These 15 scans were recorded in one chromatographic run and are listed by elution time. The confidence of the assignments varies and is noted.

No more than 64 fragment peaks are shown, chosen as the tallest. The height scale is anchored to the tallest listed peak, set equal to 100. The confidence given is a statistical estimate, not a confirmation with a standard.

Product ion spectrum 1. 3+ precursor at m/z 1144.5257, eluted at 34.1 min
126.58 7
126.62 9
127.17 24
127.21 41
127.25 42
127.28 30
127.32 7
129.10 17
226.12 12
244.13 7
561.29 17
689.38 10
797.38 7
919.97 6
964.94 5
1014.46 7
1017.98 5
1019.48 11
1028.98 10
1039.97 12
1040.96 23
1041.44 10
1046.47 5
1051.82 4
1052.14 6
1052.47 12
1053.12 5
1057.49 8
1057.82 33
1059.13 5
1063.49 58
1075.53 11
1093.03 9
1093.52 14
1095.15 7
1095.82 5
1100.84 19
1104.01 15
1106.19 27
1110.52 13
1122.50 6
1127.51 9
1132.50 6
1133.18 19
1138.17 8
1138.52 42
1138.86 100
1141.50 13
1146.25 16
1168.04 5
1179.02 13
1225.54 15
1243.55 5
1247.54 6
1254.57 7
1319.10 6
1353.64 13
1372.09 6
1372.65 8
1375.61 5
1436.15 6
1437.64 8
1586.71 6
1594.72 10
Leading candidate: DKPAQQEQGQDKPAQQEQGQDEQEKGKDEL with a sodium ion in place of a proton (+21.982 Da); the site is not settled [about even, 40%]
Marked peaks: b2-18 = 226.12, b2 = 244.13, y5 = 561.29, y6 = 689.38, b7 = 797.38, b17^2 = 964.94, y18^2 = 1039.97, y28^3 = 1063.49, y9 = 1075.53, y19^2 = 1104.01, y29^3 = 1106.19, b10 = 1110.52, p-18^3 = 1138.52, p-17^3 = 1138.86, b21^2 = 1179.02, b11 = 1225.54, b22^2 = 1243.55, b12 = 1353.64, b24^2 = 1372.09, b25^2 = 1436.15, y25-18^2 = 1437.64, y28^2 = 1594.72

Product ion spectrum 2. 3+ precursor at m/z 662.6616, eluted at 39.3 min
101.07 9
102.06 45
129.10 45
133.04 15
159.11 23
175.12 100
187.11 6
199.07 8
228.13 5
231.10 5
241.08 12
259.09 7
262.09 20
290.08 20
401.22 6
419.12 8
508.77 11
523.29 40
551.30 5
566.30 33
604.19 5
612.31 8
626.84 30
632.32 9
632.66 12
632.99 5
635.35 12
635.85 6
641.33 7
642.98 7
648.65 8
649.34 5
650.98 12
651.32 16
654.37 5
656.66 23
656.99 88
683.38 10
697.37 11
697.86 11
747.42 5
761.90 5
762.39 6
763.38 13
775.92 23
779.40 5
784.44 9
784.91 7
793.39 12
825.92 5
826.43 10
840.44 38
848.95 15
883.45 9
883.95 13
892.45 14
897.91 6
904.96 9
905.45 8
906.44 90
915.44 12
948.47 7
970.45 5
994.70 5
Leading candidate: C[Carbamidomethyl]EEGQIPRPRPQHPER [almost certain, 99%]
Mods: carbamidomethylation on C1; Calculated monoisotopic mass: 1984.9650 Da; Cleavage: one end was not made by the enzyme
Marked peaks: immonium Q = 101.07, immonium E = 102.06, a1 = 133.04, y1 = 175.12, internal EE-28 = 231.10, internal EE-18 = 241.08, internal EE = 259.09, a2 = 262.09, b2 = 290.08, y3 = 401.22, b3 = 419.12, y8^2 = 508.77, y13^3 = 523.29, y14^3 = 566.30, b5 = 604.19, b10^2 = 612.31, y10-17^2 = 626.84, y10^2 = 635.35, p-18^3 = 656.66, p-17^3 = 656.99, y11-17^2 = 683.38, y12-17^2 = 747.42, y6 = 763.38, y13-17^2 = 775.92, y13^2 = 784.44, b13^2 = 793.39, y14-17^2 = 840.44, y14^2 = 848.95, b15-17^2 = 897.91, y15-17^2 = 904.96, b15^2 = 906.44, b8 = 970.45

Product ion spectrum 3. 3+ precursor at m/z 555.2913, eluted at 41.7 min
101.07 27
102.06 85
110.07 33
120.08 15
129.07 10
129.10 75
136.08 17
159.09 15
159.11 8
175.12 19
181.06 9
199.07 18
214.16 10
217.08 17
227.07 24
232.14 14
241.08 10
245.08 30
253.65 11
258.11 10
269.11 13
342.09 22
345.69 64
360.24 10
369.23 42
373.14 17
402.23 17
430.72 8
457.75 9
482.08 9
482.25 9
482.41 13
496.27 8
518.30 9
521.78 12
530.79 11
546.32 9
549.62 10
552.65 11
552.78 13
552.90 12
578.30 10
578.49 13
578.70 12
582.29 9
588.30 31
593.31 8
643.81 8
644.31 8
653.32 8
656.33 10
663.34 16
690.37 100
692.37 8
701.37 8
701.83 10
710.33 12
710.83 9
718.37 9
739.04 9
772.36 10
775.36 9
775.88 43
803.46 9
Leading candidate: IN[Deamidated]TDRGVMLSDGKTR [less likely, 30%]; alternatively INTDRGVMLSDGKTR as its M+1 isotope [less likely, 10%]
Marked peaks for the first candidate: y1 = 175.12, p-17^3 = 549.62, y6 = 663.34, y13^2 = 718.37, y14^2 = 775.88

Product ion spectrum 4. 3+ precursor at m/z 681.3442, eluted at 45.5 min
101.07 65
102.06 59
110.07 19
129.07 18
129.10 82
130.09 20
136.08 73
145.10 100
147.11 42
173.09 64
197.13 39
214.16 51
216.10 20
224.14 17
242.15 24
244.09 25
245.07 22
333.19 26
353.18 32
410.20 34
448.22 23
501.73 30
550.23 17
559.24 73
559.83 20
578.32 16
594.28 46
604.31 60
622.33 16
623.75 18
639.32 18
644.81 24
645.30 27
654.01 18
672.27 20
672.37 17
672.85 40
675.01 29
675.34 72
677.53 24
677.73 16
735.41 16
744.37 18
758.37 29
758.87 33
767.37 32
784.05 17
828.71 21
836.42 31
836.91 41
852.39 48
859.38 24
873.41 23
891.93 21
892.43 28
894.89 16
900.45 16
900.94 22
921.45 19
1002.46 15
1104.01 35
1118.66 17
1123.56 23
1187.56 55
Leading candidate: QLQGVNLTPC[Carbamidomethyl]EKHIM[Oxidation]EK as its M+1 isotope [highly likely, 85%]
Mods: carbamidomethylation on C10 and oxidation on M15; Calculated monoisotopic mass: 2040.0132 Da
Marked peaks: a1 = 101.07, immonium E = 102.06, immonium H = 110.07, y1-18 = 129.10, y1-17 = 130.09, y1 = 147.11, a2 = 214.16, b2-18 = 224.14, b2 = 242.15, b3-17 = 353.18, b4-17 = 410.20, y9^2 = 594.28, b6-18 = 622.33, y10^2 = 644.81, y10^2 iso1 = 645.30, p-18^3 = 675.01, p-17^3 = 675.34, b7-18 = 735.41, b13-18^2 = 744.37, y12^2 = 758.37, y12^2 iso1 = 758.87, y14^2 = 836.42, y14^2 iso1 = 836.91, y15-17^2 = 891.93, y15-17^2 iso1 = 892.43, y15^2 = 900.45, y15^2 iso1 = 900.94, y9-64 = 1123.56, y9 = 1187.56

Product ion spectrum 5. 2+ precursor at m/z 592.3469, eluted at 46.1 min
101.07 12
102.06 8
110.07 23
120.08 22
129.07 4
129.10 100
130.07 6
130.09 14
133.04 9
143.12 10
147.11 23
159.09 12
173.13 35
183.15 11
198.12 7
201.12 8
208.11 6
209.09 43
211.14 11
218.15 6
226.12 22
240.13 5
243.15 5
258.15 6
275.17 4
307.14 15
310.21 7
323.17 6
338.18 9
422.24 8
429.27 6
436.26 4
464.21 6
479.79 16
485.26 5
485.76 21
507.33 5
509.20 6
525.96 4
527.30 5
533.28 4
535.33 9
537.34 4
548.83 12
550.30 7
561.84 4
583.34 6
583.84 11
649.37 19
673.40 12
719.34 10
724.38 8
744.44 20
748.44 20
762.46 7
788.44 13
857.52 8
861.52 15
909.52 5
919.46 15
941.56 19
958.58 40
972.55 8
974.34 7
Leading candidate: N[Ammonia-loss]KPLVVQFQK [more likely than not, 75%]
Marked peaks: immonium Q = 101.07, immonium F = 120.08, y1-18 = 129.10, y1-17 = 130.09, y1 = 147.11, internal PL-28 = 183.15, a2 = 198.12, b2-18 = 208.11, b2-17 = 209.09, internal PL = 211.14, b2 = 226.12, y2-17 = 258.15, y2 = 275.17, internal PLV = 310.21, b3 = 323.17, y3 = 422.24, b4 = 436.26, y8^2 = 479.79, a5 = 507.33, y4-17 = 533.28, b5 = 535.33, internal PLVVQ = 537.34, y4 = 550.30, p-18^2 = 583.34, p-17^2 = 583.84, y5 = 649.37, b7-18 = 744.44, y6 = 748.44, b7 = 762.46, y7 = 861.52, b8 = 909.52, y8-17 = 941.56, y8 = 958.58

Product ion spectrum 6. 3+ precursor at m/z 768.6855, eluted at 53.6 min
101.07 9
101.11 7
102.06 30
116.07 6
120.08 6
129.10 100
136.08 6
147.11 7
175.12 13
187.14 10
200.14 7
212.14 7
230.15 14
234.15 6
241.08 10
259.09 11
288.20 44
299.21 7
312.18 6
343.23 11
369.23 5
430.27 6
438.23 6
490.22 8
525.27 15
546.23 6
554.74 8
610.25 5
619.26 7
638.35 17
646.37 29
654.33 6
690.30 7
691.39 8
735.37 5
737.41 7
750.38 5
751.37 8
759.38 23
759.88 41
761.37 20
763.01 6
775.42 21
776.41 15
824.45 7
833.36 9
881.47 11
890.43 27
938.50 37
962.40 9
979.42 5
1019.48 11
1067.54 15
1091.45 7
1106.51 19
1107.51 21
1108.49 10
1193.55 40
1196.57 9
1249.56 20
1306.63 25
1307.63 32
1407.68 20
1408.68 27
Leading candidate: QGQHQQE[Methyl]EEEEGGSVLSGFSK [more likely than not, 70%]; alternatively QGQHQQEE[Methyl]EEEGGSVLSGFSK [less likely, 15%]
Marked peaks for the first candidate: a1 = 101.07, immonium K = 101.11, immonium E = 102.06, immonium F = 120.08, y1-18 = 129.10, y1 = 147.11, y2 = 234.15, y4 = 438.23, b8^2 = 490.22, y5 = 525.27, b9^2 = 554.74, b10-18^2 = 610.25, b10^2 = 619.26, y6 = 638.35, p-17^3 = 763.01, y8 = 824.45, b7-17 = 833.36, y9 = 881.47, y10 = 938.50, b8-17 = 962.40, b8 = 979.42, y11 = 1067.54, b9-17 = 1091.45, y12 = 1196.57

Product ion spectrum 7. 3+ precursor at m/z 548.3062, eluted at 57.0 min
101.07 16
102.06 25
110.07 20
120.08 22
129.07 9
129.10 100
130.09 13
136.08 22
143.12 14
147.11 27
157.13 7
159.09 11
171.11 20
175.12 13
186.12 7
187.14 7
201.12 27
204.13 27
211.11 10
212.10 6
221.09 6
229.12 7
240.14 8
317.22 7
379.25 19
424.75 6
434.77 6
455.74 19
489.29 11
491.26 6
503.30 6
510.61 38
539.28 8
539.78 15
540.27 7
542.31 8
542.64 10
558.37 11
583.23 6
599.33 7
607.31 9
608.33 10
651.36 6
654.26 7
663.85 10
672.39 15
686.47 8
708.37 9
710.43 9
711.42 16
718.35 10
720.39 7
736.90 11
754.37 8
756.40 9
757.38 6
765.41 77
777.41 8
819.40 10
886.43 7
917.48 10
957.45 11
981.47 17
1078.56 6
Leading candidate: LQ[Deamidated]GKIALVTGGDSGIGR [about even, 50%]
Marked peaks: y1 = 175.12, y5 = 489.29, y16^3 = 510.61, p-18^3 = 542.31, p-17^3 = 542.64, y13-18^2 = 599.33, y13^2 = 608.33, y14^2 = 672.39, y8 = 718.35, y16-18^2 = 756.40, y16^2 = 765.41, y9 = 819.40

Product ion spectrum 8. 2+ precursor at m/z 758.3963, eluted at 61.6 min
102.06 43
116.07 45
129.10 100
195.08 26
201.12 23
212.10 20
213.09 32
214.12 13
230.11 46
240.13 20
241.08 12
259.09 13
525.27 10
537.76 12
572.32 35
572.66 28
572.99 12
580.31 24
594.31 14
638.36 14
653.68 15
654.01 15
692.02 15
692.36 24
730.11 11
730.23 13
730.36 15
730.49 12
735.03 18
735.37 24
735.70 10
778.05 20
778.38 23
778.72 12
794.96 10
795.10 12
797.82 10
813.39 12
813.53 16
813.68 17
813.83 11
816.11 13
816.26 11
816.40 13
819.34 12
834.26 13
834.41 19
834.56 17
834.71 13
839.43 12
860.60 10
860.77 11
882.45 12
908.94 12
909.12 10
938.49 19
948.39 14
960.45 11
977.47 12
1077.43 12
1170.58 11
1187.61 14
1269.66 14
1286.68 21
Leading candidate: QLKYQGN[Deamidated]SGPLVNP [about even, 60%]; alternatively QLKYQ[Deamidated]GNSGPLVNP [less likely, 20%]
Marked peaks for the first candidate: y1 = 116.07, y2-18 = 212.10, y2-17 = 213.09, y2 = 230.11, b10^2 = 537.76, b11^2 = 594.31, b13-17^2 = 692.36, b9-17 = 960.45, b9 = 977.47, b11-17 = 1170.58, b11 = 1187.61, b12-17 = 1269.66, b12 = 1286.68

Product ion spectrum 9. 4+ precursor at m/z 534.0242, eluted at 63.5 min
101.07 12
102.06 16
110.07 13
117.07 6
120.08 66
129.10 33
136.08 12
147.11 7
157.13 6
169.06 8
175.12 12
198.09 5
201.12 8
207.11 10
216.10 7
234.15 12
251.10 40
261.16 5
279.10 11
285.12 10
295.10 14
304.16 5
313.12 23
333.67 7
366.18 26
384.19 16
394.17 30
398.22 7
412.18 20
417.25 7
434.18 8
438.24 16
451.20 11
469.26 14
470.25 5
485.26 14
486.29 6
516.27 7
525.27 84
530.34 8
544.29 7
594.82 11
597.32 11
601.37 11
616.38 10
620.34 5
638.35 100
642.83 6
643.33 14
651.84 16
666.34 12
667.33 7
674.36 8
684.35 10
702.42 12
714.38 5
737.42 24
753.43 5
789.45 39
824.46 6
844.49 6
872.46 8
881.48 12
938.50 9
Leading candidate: HFLAQSFNTNEDLAEKLR [more likely than not, 75%]
Marked peaks: immonium Q = 101.07, immonium E = 102.06, immonium H = 110.07, immonium F = 120.08, y1 = 175.12, b6-18^2 = 333.67, b3 = 398.22, b4 = 469.26, y9^2 = 544.29, y10^2 = 594.82, b5 = 597.32, y5 = 616.38, y11-18^2 = 642.83, y11-17^2 = 643.33, y11^2 = 651.84, b6-18 = 666.34, b6 = 684.35, y7 = 844.49

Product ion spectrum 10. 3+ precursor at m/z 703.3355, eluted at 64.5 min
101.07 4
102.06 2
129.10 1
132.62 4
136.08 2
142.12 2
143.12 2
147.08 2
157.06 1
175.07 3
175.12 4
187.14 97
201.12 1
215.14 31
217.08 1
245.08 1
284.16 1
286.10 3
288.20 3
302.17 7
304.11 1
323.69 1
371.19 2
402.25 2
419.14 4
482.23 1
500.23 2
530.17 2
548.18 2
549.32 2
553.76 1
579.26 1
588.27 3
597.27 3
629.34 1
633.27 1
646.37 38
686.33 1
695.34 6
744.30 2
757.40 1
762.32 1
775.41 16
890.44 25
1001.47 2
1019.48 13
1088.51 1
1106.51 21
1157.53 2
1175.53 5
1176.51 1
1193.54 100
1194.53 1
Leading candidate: M[Oxidation]DTKPTEISSGKMFGGYNK as its M+1 isotope [about even, 40%]
Marked peaks: immonium E = 102.06, y1-18 = 129.10, immonium Y = 136.08, b10^2 = 553.76, y11-18^2 = 579.26, y11^2 = 588.27, y9 = 1001.47, b9 = 1019.48, y10 = 1088.51, b10 = 1106.51, y11-18 = 1157.53, y11 = 1175.53

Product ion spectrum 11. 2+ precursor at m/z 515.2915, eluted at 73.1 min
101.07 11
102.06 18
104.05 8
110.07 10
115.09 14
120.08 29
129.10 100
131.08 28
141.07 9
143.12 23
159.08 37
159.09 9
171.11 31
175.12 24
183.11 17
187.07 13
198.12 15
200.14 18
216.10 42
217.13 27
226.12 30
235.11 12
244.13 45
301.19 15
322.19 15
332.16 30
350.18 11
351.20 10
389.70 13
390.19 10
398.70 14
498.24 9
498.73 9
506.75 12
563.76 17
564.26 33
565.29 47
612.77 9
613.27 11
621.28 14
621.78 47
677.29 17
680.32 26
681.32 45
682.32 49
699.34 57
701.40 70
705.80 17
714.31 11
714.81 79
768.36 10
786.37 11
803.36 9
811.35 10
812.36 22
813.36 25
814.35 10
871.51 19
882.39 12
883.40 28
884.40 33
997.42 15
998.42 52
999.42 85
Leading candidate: ASGLPWTVAK [about even, 40%]; alternatively SAGLPWSLAK [less likely, 5%]
Marked peaks for the first candidate: y1-18 = 129.10, a2 = 131.08, b2-18 = 141.07, b2 = 159.08, immonium W = 159.09, y2-18 = 200.14, b3 = 216.10, y6^2 = 351.20, y6 = 701.40, y8 = 871.51

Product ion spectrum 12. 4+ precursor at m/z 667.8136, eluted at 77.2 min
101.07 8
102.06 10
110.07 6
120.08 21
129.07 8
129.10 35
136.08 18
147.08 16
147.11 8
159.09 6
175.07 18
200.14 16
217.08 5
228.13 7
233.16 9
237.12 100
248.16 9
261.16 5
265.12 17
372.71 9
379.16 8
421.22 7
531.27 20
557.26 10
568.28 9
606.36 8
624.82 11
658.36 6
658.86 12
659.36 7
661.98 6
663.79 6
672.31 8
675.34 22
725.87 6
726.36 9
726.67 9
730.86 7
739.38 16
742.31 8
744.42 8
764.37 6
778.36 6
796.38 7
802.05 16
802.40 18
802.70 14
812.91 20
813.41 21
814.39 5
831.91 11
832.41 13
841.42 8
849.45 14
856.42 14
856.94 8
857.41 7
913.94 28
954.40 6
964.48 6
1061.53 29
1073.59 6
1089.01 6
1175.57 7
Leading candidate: TYNIFDHDPDFKNPN[Deamidated]GWSTAVTK [almost certain, 99%]
Mods: deamidation on N15; Calculated monoisotopic mass: 2667.2241 Da
Marked peaks: immonium H = 110.07, immonium F = 120.08, y1-18 = 129.10, immonium Y = 136.08, y1 = 147.11, immonium W = 159.09, internal NI-28 = 200.14, internal NI = 228.13, internal IF-28 = 233.16, a2 = 237.12, y2 = 248.16, internal IF = 261.16, b2 = 265.12, b3 = 379.16, y10^2 = 531.27, y13^2 = 725.87, y21^3 = 802.05, y15^2 = 831.91, y8-17 = 832.41, y8 = 849.45, y9 = 964.48, y10 = 1061.53, y19^2 = 1089.01, y11 = 1175.57

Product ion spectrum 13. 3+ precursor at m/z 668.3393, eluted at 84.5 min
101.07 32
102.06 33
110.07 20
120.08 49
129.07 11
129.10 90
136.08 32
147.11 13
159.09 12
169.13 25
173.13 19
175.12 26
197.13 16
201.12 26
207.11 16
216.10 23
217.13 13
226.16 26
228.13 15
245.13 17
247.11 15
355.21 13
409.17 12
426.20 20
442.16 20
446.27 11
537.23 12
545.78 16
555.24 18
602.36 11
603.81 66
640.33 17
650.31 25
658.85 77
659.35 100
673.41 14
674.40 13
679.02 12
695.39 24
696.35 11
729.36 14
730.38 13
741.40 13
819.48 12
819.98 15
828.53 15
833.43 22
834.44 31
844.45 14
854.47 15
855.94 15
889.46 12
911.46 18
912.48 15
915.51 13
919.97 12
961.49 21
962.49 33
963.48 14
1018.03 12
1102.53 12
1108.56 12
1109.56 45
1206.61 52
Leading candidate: unknown

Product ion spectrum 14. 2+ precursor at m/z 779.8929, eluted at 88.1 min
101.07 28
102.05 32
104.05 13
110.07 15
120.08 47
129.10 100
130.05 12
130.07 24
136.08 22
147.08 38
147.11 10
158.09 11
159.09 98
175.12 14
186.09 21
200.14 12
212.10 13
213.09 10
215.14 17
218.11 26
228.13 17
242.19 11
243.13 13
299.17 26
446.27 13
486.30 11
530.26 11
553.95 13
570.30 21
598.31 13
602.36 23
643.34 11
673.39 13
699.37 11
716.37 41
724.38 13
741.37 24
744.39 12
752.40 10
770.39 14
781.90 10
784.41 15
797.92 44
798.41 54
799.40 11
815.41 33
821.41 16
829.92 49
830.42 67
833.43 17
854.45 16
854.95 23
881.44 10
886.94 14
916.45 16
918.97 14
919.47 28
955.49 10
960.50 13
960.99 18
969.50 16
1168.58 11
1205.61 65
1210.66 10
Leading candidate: ATGSNVITPGGLAAMAQ [more likely than not, 80%]
Marked peaks: immonium Q = 101.07, immonium M = 104.05, y1-17 = 130.05, y1 = 147.08, b3-18 = 212.10, y2 = 218.11, b6 = 530.26, b7 = 643.34, b8 = 744.39, y9 = 815.41, b10-17 = 881.44, y10 = 916.45, b11 = 955.49, b14 = 1210.66

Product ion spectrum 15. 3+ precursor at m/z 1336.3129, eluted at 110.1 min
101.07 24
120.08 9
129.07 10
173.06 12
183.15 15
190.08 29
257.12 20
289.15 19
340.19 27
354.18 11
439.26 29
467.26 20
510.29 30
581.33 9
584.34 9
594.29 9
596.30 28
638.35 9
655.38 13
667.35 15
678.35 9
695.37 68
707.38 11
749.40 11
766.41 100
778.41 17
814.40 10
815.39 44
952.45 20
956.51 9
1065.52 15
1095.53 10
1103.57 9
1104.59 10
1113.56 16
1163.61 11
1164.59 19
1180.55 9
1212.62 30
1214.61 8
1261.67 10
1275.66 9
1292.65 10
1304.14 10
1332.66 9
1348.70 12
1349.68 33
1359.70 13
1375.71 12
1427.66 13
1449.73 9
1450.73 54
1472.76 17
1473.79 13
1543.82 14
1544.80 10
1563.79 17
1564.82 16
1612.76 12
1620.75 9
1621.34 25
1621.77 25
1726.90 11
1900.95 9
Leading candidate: AGQPIEVAPSYVFLAC[Carbamidomethyl]NQC[Carbamidomethyl]SSYITGQVLHPN[Deamidated]GGTVVNG as its M+1 isotope [highly likely, 90%]
Mods: carbamidomethylation on C16, carbamidomethylation on C19 and deamidation on N31; Calculated monoisotopic mass: 4004.9037 Da
Marked peaks: a2 = 101.07, immonium F = 120.08, b2 = 129.07, y2-17 = 173.06, y2 = 190.08, b3 = 257.12, y3 = 289.15, internal PIE = 340.19, b4 = 354.18, internal PIEV = 439.26, b5 = 467.26, internal PIEVA = 510.29, internal PSYVF = 594.29, b6 = 596.30, b7-17 = 678.35, b7 = 695.37, internal PSYVFL = 707.38, b8 = 766.41, y9 = 815.39, y10 = 952.45, y11 = 1065.52, b11-18 = 1095.53, b11 = 1113.56, y12 = 1164.59, b12 = 1212.62, y13 = 1292.65, y14-17 = 1332.66, y14 = 1349.68, b13 = 1359.70, y15 = 1450.73, b14 = 1472.76, b15 = 1543.82, y16 = 1563.79, y30^2 = 1620.75, y17 = 1726.90, y19 = 1900.95

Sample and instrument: Recorded for this sample: material: tempeh; extract: SDS lysate, S-Trap tryptic peptides. Proteolysis was carried out with trypsin. Instrument and fragmentation method: Orbitrap Exploris 480, HCD.